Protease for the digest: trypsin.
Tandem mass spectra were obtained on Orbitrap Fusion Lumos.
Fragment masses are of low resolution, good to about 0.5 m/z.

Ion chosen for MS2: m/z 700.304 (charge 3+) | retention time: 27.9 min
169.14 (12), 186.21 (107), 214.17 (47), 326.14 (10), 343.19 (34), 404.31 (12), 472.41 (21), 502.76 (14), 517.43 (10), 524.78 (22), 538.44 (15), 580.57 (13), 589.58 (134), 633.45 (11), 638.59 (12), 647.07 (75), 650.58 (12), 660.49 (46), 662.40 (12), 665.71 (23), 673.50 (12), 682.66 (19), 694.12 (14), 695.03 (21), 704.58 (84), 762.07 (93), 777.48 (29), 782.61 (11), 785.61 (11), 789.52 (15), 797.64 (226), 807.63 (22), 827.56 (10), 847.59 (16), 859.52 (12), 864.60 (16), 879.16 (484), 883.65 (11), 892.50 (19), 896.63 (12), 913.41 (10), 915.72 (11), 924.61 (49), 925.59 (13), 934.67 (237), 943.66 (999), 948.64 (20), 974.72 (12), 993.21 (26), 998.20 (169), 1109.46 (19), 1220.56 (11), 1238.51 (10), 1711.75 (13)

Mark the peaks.
777.48: y7, 524.78: y9++, 589.58: y10++, 647.07: y11++, 704.58: y12++, 762.07: y13++, 797.64: y14++, 879.16: y15++, 943.66: y16++, 993.21: y17++, 214.17: b2, 343.19: b3, 934.67: y16-H2O++, 186.21: a2

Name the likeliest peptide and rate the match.
NVEYADDDERDEMLSAAR
Confidence in the match: 0.99

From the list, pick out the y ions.
y7, y9, y10, y11, y12, y13, y14, y15, y16 and y17.

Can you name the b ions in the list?
b2 and b3.

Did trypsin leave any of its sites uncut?
missed=1; after R10.